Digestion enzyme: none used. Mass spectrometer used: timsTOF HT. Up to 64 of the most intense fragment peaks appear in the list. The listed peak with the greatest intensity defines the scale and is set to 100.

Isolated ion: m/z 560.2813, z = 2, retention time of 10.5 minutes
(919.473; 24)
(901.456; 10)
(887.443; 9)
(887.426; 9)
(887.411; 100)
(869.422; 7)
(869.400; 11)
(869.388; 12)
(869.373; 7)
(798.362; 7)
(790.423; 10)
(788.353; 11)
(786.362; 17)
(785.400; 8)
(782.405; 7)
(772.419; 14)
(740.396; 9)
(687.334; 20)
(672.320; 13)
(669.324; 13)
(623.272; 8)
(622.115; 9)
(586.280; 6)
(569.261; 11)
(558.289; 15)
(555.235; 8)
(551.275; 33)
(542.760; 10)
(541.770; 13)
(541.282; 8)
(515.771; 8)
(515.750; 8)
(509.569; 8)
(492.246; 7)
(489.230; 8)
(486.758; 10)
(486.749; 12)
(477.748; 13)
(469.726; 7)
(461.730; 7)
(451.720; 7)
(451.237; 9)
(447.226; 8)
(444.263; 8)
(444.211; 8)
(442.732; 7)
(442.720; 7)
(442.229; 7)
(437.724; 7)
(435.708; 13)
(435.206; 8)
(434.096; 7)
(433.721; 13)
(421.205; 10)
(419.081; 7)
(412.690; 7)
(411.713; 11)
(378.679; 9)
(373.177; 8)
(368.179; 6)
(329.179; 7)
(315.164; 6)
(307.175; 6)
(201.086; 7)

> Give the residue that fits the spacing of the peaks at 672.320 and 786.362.
The gap amounts to 114.042; the matching residue is asparagine (N) at residue mass 114.043.

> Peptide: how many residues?
A total of 10 residues.

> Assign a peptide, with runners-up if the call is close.
  AEEDKVNTLT	very high, 99%

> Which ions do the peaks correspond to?
b8	887.41
parent-H2O²⁺	551.28
y8	919.47
b7	786.36
y7-H2O	772.42
b6	672.32
b8-H2O	869.40
y8-H2O	901.46
y7	790.42
y8-H2O²⁺	451.24
b8²⁺	444.21
b8-H2O²⁺	435.21
b5-H2O	555.24
y9-H2O²⁺	515.75
b2	201.09
int(VNT)	315.16

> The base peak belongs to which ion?
You are looking at b8 at m/z 887.411, which corresponds to the first 8 residues (AEEDKVNT), charge 1+.

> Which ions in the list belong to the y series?
y7 and y8.